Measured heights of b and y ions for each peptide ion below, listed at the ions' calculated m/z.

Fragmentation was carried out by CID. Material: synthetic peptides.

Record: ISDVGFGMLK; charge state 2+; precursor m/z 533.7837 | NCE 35
201.123; 27 [b2]
260.197; 11 [y2]
298.167; 10 [y5(2+)]
316.150; 28 [b3]
326.678; 1 [y6(2+)]
376.212; 2 [y7(2+)]
391.237; 5 [y3]
415.219; 32 [b4]
433.726; 12 [y8(2+)]
448.259; 72 [y4]
472.240; 15 [b5]
477.242; 17 [y9(2+)]
595.327; 20 [y5]
619.309; 10 [b6]
652.349; 100 [y6]
676.330; 4 [b7]
751.417; 30 [y7]
807.371; 18 [b8]
866.444; 92 [y8]
920.455; 23 [b9]
953.476; 44 [y9]

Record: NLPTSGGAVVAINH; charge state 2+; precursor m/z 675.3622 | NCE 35
228.134; 2 [b2]
270.120; 1 [y2]
325.187; 1 [b3]
383.204; 1 [y3]
426.235; 1 [b4]
454.241; 6 [y4]
513.267; 1 [b5]
513.272; 1 [y11(2+)]
553.309; 9 [y5]
561.799; 100 [y12(2+)]
570.288; 1 [b6]
618.341; 2 [y13(2+)]
627.310; 1 [b7]
652.378; 3 [y6]
698.347; 1 [b8]
723.415; 1 [y7]
780.436; 3 [y8]
797.415; 2 [b9]
837.458; 4 [y9]
896.484; 3 [b10]
924.490; 3 [y10]
967.521; 1 [b11]
1025.537; 1 [y11]
1080.605; 2 [b12]
1122.590; 21 [y12]
1194.648; 1 [b13]

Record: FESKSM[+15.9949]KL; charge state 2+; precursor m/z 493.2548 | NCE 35
260.197; 8 [y2]
277.118; 55 [b2]
290.142; 1 [b5(2+)]
311.683; 1 [y5(2+)]
355.199; 39 [y6(2+)]
364.150; 6 [b3]
407.232; 4 [y3]
419.721; 8 [y7(2+)]
427.707; 37 [b7(2+)]
579.277; 10 [b5]
622.359; 8 [y5]
709.391; 100 [y6]
726.313; 9 [b6]
838.434; 4 [y7]
854.408; 3 [b7]

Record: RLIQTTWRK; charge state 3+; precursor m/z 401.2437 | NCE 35
147.113; 4 [y1]
152.111; 1 [y2(2+)]
192.142; 1 [b3(2+)]
245.150; 6 [y3(2+)]
256.171; 10 [b4(2+)]
270.192; 13 [b2]
295.674; 17 [y4(2+)]
303.214; 7 [y2]
306.695; 5 [b5(2+)]
346.198; 12 [y5(2+)]
357.219; 1 [b6(2+)]
383.277; 100 [b3]
410.227; 2 [y6(2+)]
466.769; 2 [y7(2+)]
489.293; 59 [y3]
511.335; 36 [b4]
523.311; 2 [y8(2+)]
528.309; 21 [b8(2+)]
590.341; 34 [y4]
612.383; 10 [b5]
691.389; 26 [y5]
713.430; 3 [b6]
819.447; 1 [y6]
899.510; 1 [b7]
932.531; 1 [y7]
1045.615; 1 [y8]

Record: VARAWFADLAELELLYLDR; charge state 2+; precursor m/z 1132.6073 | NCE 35
327.214; 1 [b3]
398.251; 1 [b4]
403.230; 1 [y3]
515.777; 2 [b9(2+)]
551.296; 1 [b10(2+)]
566.293; 6 [y4]
582.319; 1 [y9(2+)]
584.330; 3 [b5]
617.838; 2 [y10(2+)]
672.359; 3 [b12(2+)]
674.380; 4 [y11(2+)]
679.377; 3 [y5]
731.399; 3 [b6]
767.412; 5 [y13(2+)]
792.461; 18 [y6]
793.422; 6 [b14(2+)]
802.436; 2 [b7]
849.964; 4 [b15(2+)]
917.463; 39 [b8]
921.504; 14 [y7]
931.496; 18 [b16(2+)]
969.504; 11 [y16(2+)]
988.038; 10 [b17(2+)]
1030.547; 9 [b9]
1034.588; 14 [y8]
1045.552; 9 [b18(2+)]
1047.555; 100 [y17(2+)]
1101.584; 51 [b10]
1163.631; 6 [y9]
1230.627; 8 [b11]
1234.668; 6 [y10]
1343.711; 2 [b12]
1347.752; 47 [y11]
1462.779; 5 [y12]
1472.753; 9 [b13]
1533.816; 3 [y13]
1585.837; 3 [b14]
1680.884; 4 [y14]
1698.921; 7 [b15]
1861.985; 2 [b16]
1866.964; 4 [y15]
1938.001; 3 [y16]
1975.069; 1 [b17]

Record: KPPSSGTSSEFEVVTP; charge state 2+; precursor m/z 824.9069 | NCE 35
316.187; 1 [y3]
323.208; 1 [b3]
410.240; 1 [b4]
415.206; 1 [b9(2+)]
415.255; 1 [y4]
497.272; 1 [b5]
544.298; 1 [y5]
617.783; 1 [b12(2+)]
655.341; 1 [b7]
667.317; 5 [b13(2+)]
691.366; 1 [y6]
716.851; 14 [b14(2+)]
742.373; 1 [b8]
767.375; 100 [b15(2+)]
829.405; 1 [b9]
907.441; 1 [y8]
958.448; 2 [b10]
994.473; 1 [y9]
1095.520; 1 [y10]
1105.516; 2 [b11]
1152.542; 1 [y11]
1234.559; 5 [b12]
1239.574; 1 [y12]
1326.606; 1 [y13]
1333.627; 12 [b13]
1423.659; 1 [y14]
1432.695; 38 [b14]
1520.712; 1 [y15]
1533.743; 4 [b15]

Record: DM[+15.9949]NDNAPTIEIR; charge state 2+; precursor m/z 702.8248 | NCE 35
263.070; 4 [b2]
288.203; 13 [y2]
364.719; 1 [y6(2+)]
377.113; 2 [b3]
400.237; 1 [y7(2+)]
417.246; 37 [y3]
457.259; 1 [y8(2+)]
492.139; 8 [b4]
514.772; 1 [y9(2+)]
530.330; 5 [y4]
571.794; 4 [y10(2+)]
606.182; 8 [b5]
631.377; 4 [y5]
645.311; 3 [y11(2+)]
677.220; 51 [b6]
728.430; 100 [y6]
774.272; 1 [b7]
799.467; 18 [y7]
875.320; 2 [b8]
913.510; 15 [y8]
988.404; 15 [b9]
1028.537; 5 [y9]
1117.447; 6 [b10]
1142.580; 14 [y10]
1230.531; 7 [b11]
1289.615; 1 [y11]